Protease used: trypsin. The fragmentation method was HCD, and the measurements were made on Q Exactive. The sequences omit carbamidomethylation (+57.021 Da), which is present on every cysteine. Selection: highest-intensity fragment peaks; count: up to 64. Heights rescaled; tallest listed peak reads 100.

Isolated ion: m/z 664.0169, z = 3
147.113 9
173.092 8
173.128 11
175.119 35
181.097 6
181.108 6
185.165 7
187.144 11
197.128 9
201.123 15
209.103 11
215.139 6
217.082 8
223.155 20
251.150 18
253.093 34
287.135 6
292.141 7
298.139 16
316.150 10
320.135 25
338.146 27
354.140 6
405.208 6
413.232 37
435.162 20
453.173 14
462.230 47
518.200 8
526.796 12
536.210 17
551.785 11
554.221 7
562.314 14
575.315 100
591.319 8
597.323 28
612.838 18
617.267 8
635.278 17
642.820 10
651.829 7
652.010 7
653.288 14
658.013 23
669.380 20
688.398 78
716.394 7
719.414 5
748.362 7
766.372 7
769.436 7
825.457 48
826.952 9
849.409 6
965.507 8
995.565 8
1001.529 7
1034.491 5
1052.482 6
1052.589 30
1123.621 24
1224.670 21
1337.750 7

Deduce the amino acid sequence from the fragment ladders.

With a charge of 3+, the precursor at m/z 664.0169 amounts to 1989.029 Da as a neutral molecule.

y ions in order from the C-terminus, measured from water plus a proton (19.018):
y1 175.119: +156.101 = R
y3 405.208: +230.089 = a gap that fits E + T, or M + V (order open)
y4 462.230: +57.022 = G
y5 575.315: +113.085 = L/I
y6 688.398: +113.083 = L/I
y7 825.457: +137.059 = H
y9 995.565: +170.108 = a gap that fits A + V, or G + L/I (order open)
y10 1052.589: +57.024 = G
y11 1123.621: +71.032 = A
y12 1224.670: +101.049 = T
y13 1337.750: +113.080 = L/I
Step from the last y ion to MH+: 652.29 = an unresolved gap

The b ladder begins at 1.007 (a proton) and is read from the N-terminus:
b? 338.146: +337.139 = an unresolved gap
b? 453.173: +115.027 = D
b? 554.221: +101.048 = T
b? 653.288: +99.067 = V
b? 766.372: +113.084 = L/I

These steps get as far as [337.139 Da]DTVLTAG[170.108 Da]HLLG[230.089 Da]R, leaving the gaps open. L stands for leucine or isoleucine, which have the same mass.

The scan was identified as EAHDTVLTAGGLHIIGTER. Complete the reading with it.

EAH weighs 337.139, for the gap of 337.139.
GL weighs 170.106, for the gap of 170.108.
TE weighs 230.090, for the gap of 230.089.
Peptide mass: 1989.028 Da (calculated).

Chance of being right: 0.99
Interpreted peaks: y5 = 575.315 | y6 = 688.398 | y7 = 825.457 | y4 = 462.230 | y7++ = 413.232 | y1 = 175.119 | internal-HD = 253.093 | y10 = 1052.589 | y17+++ = 597.323 | b3 = 338.146 | b3-H2O = 320.135 | y11 = 1123.621 | parent-H2O+++ = 658.013 | y12 = 1224.670 | internal-LH-CO = 223.155 | b4-H2O = 435.162 | y13++ = 669.380 | y12++ = 612.838 | internal-LH = 251.150 | b6-H2O = 635.278 | b5-H2O = 536.210 | internal-DTV-H2O = 298.139 | internal-TV = 201.123 | y11++ = 562.314 | b6 = 653.288 | b4 = 453.173 | y10++ = 526.796 | internal-TV-CO = 173.128 | internal-AH = 209.103 | internal-LT-CO = 187.144 | b13-H2O++ = 642.820 | internal-DTV = 316.150 | y16++ = 826.952 | internal-LT-H2O = 197.128 | y9 = 995.565 | internal-DT = 217.082 | a2 = 173.092 | b7-H2O = 748.362 | b5 = 554.221 | y13 = 1337.750 | b13++ = 651.829 | y15++ = 769.436 | b7 = 766.372 | internal-LT = 215.139 | internal-AH-CO = 181.108 | b8-H2O = 849.409 | internal-HDT = 354.140 | y3 = 405.208 | y2-NH3 = 287.135 | b11-H2O = 1034.491